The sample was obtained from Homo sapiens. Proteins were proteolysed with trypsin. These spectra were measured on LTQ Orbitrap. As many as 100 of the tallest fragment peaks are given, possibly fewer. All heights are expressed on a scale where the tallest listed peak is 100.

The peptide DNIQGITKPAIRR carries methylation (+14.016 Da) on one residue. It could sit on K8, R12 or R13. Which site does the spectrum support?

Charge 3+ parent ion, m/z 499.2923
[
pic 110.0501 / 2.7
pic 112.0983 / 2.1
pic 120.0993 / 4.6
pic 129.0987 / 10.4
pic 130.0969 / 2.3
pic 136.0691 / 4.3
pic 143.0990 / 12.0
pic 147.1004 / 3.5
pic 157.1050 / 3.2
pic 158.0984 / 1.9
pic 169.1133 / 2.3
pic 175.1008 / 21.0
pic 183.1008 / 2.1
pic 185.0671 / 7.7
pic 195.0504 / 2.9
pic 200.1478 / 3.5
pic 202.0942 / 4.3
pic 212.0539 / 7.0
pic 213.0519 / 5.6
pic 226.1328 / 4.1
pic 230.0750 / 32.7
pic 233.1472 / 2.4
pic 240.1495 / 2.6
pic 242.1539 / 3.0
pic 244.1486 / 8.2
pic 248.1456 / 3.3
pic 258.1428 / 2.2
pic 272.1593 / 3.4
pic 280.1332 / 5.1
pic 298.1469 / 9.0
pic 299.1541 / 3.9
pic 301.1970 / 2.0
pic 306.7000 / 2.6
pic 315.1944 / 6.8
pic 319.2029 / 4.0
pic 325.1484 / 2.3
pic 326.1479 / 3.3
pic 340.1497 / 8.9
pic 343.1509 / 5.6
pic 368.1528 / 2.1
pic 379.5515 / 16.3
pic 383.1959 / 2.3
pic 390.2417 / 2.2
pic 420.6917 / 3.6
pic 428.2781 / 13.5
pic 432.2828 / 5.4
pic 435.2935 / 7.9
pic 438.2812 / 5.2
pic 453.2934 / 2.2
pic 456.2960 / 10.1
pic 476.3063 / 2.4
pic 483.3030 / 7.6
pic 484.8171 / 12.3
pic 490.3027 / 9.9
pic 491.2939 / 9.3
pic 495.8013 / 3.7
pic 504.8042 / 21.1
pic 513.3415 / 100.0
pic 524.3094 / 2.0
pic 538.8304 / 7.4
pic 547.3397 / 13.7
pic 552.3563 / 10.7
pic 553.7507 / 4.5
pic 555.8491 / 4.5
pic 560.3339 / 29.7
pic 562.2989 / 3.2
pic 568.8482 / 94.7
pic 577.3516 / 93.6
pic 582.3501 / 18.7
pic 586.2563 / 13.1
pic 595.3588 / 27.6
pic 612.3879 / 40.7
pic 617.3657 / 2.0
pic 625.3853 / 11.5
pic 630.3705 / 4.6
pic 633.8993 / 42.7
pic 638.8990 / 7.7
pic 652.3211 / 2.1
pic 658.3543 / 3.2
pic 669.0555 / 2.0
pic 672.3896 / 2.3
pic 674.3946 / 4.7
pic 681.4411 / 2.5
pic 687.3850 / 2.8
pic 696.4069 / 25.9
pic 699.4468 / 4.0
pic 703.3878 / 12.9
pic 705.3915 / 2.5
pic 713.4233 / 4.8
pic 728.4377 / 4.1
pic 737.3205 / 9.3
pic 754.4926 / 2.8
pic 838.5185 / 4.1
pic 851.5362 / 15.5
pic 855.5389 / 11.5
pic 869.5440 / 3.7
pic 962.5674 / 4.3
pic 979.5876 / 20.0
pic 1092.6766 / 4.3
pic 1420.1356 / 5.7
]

K8, not R12, is consistent with y5(2+) at 306.7000 and y5 at 612.3879. K8, not R13, is consistent with y5(2+) at 306.7000 and y5 at 612.3879. Site assignment: K8 (DNIQGITK[Methyl]PAIRR).

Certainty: 0.90
Fragment assignments: 157.1050 y1-H2O, 213.0519 b2-NH3, 230.0750 b2, 272.1593 int. GIT, 306.7000 y5(2+), 325.1484 b3-H2O, 428.2781 y7(2+), 438.2812 int. PAIR, 476.3063 y8-NH3(2+), 484.8171 y8(2+), 513.3415 y9(2+), 568.8482 y10-NH3(2+), 577.3516 y10(2+), 595.3588 y5-NH3, 612.3879 y5, 625.3853 y11-NH3(2+), 633.8993 y11(2+), 754.4926 y6, 838.5185 y7-NH3, 855.5389 y7